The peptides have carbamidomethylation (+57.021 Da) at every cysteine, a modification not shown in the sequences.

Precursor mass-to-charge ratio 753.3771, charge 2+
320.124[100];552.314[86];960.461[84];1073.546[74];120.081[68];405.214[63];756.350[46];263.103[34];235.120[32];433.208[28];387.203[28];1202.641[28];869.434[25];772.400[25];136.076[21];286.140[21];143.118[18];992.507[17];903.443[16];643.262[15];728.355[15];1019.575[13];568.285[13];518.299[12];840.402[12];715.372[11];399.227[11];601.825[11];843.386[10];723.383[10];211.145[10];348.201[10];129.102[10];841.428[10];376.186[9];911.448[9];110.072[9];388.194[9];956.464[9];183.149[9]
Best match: FDGILGMGYPHISV (confidence 0.99)
Mods: none
Matched intensity: 67%
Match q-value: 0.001
Precursor neutral mass: 1504.740 Da
Order not shown by the fragments: F1-D2, P10-V14
Identified fragments:
ion	m/z
imm. H	110.072
imm. F	120.081
imm. Y	136.076
PH internal	235.120
b2	263.103
DGI internal	286.140
b3	320.124
PHI internal	348.201
DGIL internal	399.227
a4	405.214
b4	433.208
y5	552.314
y6	715.372
y7	772.400
y8	903.443
y9	960.461
y10	1073.546

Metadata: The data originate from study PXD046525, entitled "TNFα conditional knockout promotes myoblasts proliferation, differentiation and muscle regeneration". Material from Mus musculus was analysed. The sample was digested using trypsin. Note that the data were acquired on Orbitrap Exploris 480 with HCD fragmentation.